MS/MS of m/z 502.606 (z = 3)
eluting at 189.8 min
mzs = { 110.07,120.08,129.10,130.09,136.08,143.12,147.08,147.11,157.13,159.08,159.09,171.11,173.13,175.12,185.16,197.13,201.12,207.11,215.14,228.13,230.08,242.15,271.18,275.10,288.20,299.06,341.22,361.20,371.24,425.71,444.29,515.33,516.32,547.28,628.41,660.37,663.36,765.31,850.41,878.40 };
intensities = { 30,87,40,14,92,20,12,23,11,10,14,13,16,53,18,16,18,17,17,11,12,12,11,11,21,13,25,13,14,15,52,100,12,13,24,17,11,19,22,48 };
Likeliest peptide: YQDRDSLIAGVIR
Certainty: confident
Could also be: none
Modified residues: none | Calculated monoisotopic mass: 1504.7998 Da | Explained intensity: 55% | Backbone bonds with an ion: 6 of 12 | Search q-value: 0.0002 | Protein match: TBC1 domain family member 17 (TBC1D17, U3E120) | Protein's organism: Callithrix jacchus | Measured neutral mass: 1504.796 Da
Annotated peaks: 136.08 is Imm-Y, 173.13 is internal SL-CO, 175.12 is y1, 201.12 is internal SL, 228.13 is internal AGV, 242.15 is internal IAG, 271.18 is y2-NH3, 275.10 is b2-NH3, 288.20 is y2, 341.22 is internal IAGV, 444.29 is y4, 515.33 is y5, 628.41 is y6, 663.36 is y12-NH3^2, 765.31 is b6, 850.41 is a7, 878.40 is b7

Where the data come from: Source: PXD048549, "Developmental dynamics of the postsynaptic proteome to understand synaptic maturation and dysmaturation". Species in the dataset: Callithrix jacchus and Mus musculus. Experimental condition: health: normal; time: adult; extract: postsynaptic density fraction. Protein cleavage by trypsin. MS/MS on Q Exactive HF-X, fragmentation by HCD.